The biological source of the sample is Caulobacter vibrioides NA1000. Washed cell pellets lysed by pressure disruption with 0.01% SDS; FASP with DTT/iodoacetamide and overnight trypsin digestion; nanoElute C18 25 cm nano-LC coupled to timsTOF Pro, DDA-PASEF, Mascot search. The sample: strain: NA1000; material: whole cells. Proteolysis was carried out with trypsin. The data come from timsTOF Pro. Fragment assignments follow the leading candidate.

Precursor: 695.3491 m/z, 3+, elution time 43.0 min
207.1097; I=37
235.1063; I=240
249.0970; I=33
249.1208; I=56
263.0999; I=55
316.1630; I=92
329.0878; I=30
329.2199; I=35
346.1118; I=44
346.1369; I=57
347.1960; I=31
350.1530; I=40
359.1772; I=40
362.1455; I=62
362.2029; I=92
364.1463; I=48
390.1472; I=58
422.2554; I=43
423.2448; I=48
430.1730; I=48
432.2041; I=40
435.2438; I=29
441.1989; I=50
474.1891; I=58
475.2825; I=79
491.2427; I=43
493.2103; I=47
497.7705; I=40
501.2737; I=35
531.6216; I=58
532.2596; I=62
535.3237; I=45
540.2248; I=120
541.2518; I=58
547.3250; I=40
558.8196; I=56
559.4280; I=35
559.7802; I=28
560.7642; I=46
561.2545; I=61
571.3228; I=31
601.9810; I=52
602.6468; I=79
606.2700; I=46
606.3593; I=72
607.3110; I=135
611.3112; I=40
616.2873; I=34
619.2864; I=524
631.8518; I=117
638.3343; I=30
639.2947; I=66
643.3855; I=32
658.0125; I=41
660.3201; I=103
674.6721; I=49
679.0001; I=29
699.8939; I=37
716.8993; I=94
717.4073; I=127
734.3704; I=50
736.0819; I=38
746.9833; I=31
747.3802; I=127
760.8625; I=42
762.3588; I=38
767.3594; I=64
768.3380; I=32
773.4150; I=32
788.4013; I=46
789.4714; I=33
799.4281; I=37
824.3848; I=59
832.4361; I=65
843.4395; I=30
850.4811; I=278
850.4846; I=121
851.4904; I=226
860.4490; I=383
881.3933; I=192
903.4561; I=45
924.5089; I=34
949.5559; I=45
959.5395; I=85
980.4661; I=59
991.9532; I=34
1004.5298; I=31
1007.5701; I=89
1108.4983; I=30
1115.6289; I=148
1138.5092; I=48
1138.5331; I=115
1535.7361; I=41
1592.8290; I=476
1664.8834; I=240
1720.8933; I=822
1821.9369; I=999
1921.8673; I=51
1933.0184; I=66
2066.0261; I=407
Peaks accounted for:
mz,ion
1821.9369,y17
1720.8933,y16
619.2864,y5
1592.8290,y14
860.4490,y7
235.1063,a2
1115.6289,y10
717.4073,y13++ iso1
747.3802,y6
631.8518,y11++
716.8993,y13++
362.2029,y3
959.5395,y8
832.4361,y15++
390.1472,int TGAC(cam)
474.1891,b5-H2O
346.1369,b3-H2O
249.1208,int FT
263.0999,b2
364.1463,b3
788.4013,y14-NH3++
843.4395,y7-NH3
Proposed sequence: DFTGAC(cam)GLFGVVLKPC(cam)SQK
Confidence in the match: near certain, 99%
Theoretical neutral mass: 2083.0231 Da
Matched intensity: 48%
Organism: Caulobacter vibrioides
Neutral mass: 2083.025 Da
Residues the ladder does not order: D1-F2, G7-L8, G10-V11, P15-C16, S17-K19